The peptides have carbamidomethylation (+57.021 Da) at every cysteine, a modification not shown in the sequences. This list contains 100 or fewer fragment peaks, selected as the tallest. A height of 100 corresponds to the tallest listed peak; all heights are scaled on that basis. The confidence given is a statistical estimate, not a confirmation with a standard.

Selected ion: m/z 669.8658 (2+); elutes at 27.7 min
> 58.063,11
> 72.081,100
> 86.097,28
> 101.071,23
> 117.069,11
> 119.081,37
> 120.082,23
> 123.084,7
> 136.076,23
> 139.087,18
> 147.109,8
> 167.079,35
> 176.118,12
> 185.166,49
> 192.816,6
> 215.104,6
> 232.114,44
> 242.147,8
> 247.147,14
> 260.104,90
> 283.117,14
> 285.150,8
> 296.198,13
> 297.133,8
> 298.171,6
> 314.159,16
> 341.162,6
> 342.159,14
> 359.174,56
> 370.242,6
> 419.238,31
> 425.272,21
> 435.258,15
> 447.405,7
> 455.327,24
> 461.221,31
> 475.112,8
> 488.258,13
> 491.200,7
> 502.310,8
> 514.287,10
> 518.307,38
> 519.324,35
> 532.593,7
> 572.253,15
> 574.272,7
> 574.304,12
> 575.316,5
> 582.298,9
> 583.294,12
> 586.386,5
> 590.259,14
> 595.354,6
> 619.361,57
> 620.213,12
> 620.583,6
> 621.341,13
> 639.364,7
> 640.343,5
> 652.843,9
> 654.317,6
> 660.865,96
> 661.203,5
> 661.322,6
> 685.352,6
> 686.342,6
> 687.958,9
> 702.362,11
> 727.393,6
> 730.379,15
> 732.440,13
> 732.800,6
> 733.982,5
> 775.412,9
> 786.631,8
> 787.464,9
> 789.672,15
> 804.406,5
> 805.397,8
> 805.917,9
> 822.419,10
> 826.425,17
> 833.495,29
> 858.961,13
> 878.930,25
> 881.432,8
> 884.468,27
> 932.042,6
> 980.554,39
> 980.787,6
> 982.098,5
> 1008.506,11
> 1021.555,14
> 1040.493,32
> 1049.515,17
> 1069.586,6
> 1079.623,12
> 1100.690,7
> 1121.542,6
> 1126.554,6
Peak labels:
419.238 → y(3)
518.307 → y(4)
619.361 → y(5)
732.440 → y(6)
833.495 → y(7)
980.554 → y(8)
1079.623 → y(9)
260.104 → b(2)
359.174 → b(3)
341.162 → b(3)-H2O
590.259 → b(5)-NH3
702.362 → b(6)-H2O
101.071 → a(1)
232.114 → a(2)
660.865 → prec-H2O++
72.081 → V immonium
86.097 → L/I immonium
120.082 → F immonium
Plausible peptides:
- QMVFTLTVPFR, 0.99
Elemental formula: C63H99N15O15S | Calculated mass: 1337.7166 Da | Mass error: +0.3 ppm | Backbone bonds with an ion: 7 of 10 | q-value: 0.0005 | Protein: L antigen family member 3 (LOC100630589, A0A3Q2H5R3) | Protein's organism: Equus caballus | Measured neutral mass: 1337.717 Da

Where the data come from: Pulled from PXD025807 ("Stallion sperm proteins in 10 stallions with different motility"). The sample under study is from Equus caballus. The enzyme used for digestion was trypsin. Which fragmentation method? CID.